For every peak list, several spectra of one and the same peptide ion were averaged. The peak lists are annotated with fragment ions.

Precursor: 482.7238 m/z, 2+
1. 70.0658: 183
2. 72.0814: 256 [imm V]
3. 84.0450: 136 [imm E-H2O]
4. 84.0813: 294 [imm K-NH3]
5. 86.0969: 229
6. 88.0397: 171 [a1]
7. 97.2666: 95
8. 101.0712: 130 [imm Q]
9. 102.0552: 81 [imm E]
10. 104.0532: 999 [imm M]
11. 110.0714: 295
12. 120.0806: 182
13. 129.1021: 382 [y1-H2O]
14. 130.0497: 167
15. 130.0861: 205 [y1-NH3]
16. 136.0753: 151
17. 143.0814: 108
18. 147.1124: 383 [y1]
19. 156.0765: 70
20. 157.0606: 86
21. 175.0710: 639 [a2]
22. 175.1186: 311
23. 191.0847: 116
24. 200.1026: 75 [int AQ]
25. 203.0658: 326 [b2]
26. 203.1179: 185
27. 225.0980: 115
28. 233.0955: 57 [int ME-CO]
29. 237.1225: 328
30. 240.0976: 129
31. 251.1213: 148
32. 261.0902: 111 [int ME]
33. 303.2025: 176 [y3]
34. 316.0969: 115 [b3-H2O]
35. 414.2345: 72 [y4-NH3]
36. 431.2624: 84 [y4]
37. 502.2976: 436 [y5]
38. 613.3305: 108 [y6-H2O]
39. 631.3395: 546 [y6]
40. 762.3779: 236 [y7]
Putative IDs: {"DSMEAQGVK": "99%"}
Modified residues: none
Protein match: 5-oxoprolinase subunit C (pxpC, P75745)
Species: Escherichia coli

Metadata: Sample organism: Escherichia coli. Ion dissociation was performed by HCD.